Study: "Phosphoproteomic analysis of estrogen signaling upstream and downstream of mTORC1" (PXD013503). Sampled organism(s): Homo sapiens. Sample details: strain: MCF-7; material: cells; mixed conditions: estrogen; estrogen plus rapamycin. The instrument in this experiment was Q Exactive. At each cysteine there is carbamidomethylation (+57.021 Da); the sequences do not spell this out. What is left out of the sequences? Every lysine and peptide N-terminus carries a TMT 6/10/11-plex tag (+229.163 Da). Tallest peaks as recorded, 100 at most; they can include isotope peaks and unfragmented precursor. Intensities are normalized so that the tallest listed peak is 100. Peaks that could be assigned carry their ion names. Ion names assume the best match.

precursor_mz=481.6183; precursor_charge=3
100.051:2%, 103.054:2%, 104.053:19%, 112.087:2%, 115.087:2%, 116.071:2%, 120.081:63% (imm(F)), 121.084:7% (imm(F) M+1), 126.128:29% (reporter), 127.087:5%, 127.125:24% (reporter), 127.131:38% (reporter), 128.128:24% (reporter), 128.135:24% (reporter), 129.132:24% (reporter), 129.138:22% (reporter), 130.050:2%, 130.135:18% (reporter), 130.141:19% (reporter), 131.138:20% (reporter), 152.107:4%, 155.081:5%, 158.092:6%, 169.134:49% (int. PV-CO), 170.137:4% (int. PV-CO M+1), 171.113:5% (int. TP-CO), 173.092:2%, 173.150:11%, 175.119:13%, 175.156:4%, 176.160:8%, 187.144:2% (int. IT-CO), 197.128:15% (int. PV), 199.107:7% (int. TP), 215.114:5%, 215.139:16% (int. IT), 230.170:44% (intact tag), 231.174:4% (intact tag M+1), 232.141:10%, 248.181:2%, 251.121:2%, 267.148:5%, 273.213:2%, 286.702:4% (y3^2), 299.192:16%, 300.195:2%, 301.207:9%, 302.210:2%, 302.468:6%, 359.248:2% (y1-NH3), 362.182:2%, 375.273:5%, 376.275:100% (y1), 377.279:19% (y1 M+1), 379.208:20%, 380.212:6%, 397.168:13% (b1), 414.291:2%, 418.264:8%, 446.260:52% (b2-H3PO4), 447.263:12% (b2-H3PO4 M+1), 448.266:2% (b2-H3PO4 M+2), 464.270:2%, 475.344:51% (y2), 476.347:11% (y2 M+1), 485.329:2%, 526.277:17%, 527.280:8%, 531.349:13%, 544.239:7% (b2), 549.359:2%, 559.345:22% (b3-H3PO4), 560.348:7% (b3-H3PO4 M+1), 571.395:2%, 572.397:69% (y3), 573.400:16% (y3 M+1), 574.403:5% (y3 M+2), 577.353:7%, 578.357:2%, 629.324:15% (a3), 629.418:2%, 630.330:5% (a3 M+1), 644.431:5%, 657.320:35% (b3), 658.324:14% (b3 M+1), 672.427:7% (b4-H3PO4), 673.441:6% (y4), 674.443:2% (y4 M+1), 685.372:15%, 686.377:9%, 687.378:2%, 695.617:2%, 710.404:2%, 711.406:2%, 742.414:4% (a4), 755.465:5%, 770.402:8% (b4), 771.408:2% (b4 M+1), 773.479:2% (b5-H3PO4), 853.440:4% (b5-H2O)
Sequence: S(ph)FLITPVK
P(correct): 99%
Precursor error: -1.4 ppm
Intensity explained: 77%
Cleavages seen: 7 of 7
Protein: CRACD-like protein (CRACDL, Q6NV74)
Species: Homo sapiens
Residues the ladder does not order: none